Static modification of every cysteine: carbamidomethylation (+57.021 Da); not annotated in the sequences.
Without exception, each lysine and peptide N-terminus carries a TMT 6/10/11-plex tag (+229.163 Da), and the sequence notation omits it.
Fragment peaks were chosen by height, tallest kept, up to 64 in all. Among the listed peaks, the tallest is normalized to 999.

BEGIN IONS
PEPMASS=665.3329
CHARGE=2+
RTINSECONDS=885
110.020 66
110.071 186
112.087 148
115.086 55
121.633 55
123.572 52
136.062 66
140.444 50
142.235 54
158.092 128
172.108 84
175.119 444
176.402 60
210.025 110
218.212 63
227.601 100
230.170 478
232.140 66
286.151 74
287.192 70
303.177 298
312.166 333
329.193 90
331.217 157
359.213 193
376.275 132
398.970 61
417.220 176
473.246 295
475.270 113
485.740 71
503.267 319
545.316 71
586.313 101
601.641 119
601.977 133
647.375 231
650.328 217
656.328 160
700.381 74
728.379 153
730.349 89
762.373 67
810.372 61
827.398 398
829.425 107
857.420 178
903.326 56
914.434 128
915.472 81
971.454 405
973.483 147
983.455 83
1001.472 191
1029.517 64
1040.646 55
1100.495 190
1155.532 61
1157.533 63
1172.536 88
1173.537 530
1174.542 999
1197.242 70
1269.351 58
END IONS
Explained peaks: 230.170 [cleaved tag]; 175.119 [y1]; 971.454 [y11]; 827.398 [y9]; 312.166 [y3-NH3]; 503.267 [b3]; 473.246 [y5]; 359.213 [b1]; 1001.472 [b9]; 857.420 [b7]; 656.328 [parent-H2O++]; 331.217 [a1]; 728.379 [b6]; 112.087 [Imm-R-NH3]; 973.483 [a9]; 158.092 [y1-NH3]; 914.434 [b8]; 475.270 [a3]; 829.425 [a7]; 329.193 [y3]; 730.349 [y8]; 983.455 [b9-H2O]; 700.381 [a6]; 232.140 [y2]; 810.372 [y9-NH3]
Putative IDs: {"EGSPGAEGSPGR": 0.99}
PTMs: only the fixed ones; Chemical formula: C51[13C]4H89N16[15N]O21; Error: -0.8 ppm; Matched intensity: 49%; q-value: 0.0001; Precursor neutral mass: 1328.651 Da; Order not shown by the fragments: G2-S3, G5-A6

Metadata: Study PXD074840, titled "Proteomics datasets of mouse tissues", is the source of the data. Species: Mus musculus. Experimental condition: strain: C57BL/6N; sex: male and female mixed in TMT set. enzyme=trypsin. Run on Orbitrap Exploris 240, fragmented with HCD.